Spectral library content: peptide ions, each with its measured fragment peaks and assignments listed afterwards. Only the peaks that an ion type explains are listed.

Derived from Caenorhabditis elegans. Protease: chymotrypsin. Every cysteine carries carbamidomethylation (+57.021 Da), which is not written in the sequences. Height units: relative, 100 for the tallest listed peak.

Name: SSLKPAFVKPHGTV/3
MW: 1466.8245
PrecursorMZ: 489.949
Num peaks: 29
147.08 75 a2
157.06 28 b2-H2O
175.07 45 b2
201.12 45 y2-H2O
219.13 29 y2
258.15 24 y3-H2O
270.15 32 b3-H2O
297.19 18 internal-KPA
316.17 67 internal-PAF
393.19 18 internal-PHGT
395.20 23 y4-H2O
413.21 39 y4
415.23 46 internal-PAFV
420.24 27 internal-KPHG
444.26 22 internal-KPAF
492.26 68 y5-H2O
510.27 100 y5
543.33 36 internal-PAFVK
584.34 74 b6
620.35 44 y6-H2O
638.36 64 y6
731.41 52 b7
737.43 36 y7
884.50 31 y8
955.54 24 y9
1034.58 36 y10-H2O
1052.59 93 y10
1162.67 19 y11-H2O
1180.69 21 y11
Match confidence: almost certain, 99%

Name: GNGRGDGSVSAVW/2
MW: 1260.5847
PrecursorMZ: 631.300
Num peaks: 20
159.09 16 imm(W)
205.10 68 y1
258.14 7 internal-VSA
304.17 30 y2
317.11 12 internal-GDGS
435.20 14 b10-H2O++
557.24 21 b6
614.27 7 b7
673.31 7 a8
683.29 14 b8-H2O
701.30 23 b8
772.37 37 a9
800.37 16 b9
869.39 33 b10-H2O
887.40 24 b10
930.44 85 a11
940.43 13 b11-H2O
958.44 100 b11
1029.51 75 a12
1057.51 37 b12
Match confidence: almost certain, 99%

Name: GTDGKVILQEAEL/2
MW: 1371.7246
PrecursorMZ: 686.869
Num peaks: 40
131.08 14 a2
141.07 7 b2-H2O
159.08 20 b2
173.09 28 internal-EA-CO
183.08 14 internal-EA-H2O
185.17 11 internal-VI-CO
186.12 14 internal-GK
201.09 62 internal-EA
213.16 10 internal-VI
230.11 6 internal-QE-CO
240.10 7 internal-QE-H2O
242.15 26 internal-LQ
243.13 100 y2-H2O
256.09 11 b3-H2O
258.11 26 internal-QE
261.14 10 y2
274.10 6 b3
301.15 9 internal-DGK
311.14 6 internal-QEA-H2O
329.15 16 internal-QEA
400.22 8 internal-DGKV
441.21 11 b5-H2O
456.76 15 b9++
459.22 24 b5
512.28 9 b10-H2O++
530.29 8 a6
540.28 24 b6-H2O
558.29 52 b6
571.27 11 y5-H2O
643.38 11 a7
653.36 18 b7-H2O
671.37 85 b7
756.46 11 a8
766.45 14 b8-H2O
784.46 68 b8
894.51 18 b9-H2O
912.52 45 b9
1041.56 36 b10
1112.60 13 b11
1241.64 6 b12
Match confidence: almost certain, 99%

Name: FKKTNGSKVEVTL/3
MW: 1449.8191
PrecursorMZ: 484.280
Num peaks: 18
132.10 100 y1
215.14 30 y2-H2O
233.15 99 y2
276.17 61 b2
505.31 14 b4
763.41 21 b7
891.51 43 b8
962.58 22 a9
972.56 41 b9-H2O
990.57 37 b9
1091.62 26 a10
1101.61 17 b10-H2O
1119.62 77 b10
1190.69 53 a11
1218.68 21 b11
1291.74 13 a12
1301.72 15 b12-H2O
1319.73 14 b12
Match confidence: almost certain, 99%

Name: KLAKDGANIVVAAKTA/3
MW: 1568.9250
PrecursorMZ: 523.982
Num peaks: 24
173.09 14 y2-H2O
191.10 21 y2
225.16 19 b2-NH3
242.15 16 internal-VAA
242.19 9 b2
270.18 19 internal-VVA
301.19 16 y3-H2O
313.22 24 b3
341.22 11 internal-VVAA
370.25 26 internal-VAAK
372.22 28 y4-H2O
390.23 21 y4
424.29 21 b4-NH3
461.27 38 y5
560.34 44 y6
659.41 20 y7
684.41 20 b7
781.42 66 b8-NH3
798.45 100 b8
883.54 74 a9
894.51 31 b9-NH3
911.53 59 b9
982.61 16 a10
1010.60 13 b10
Match confidence: almost certain, 99%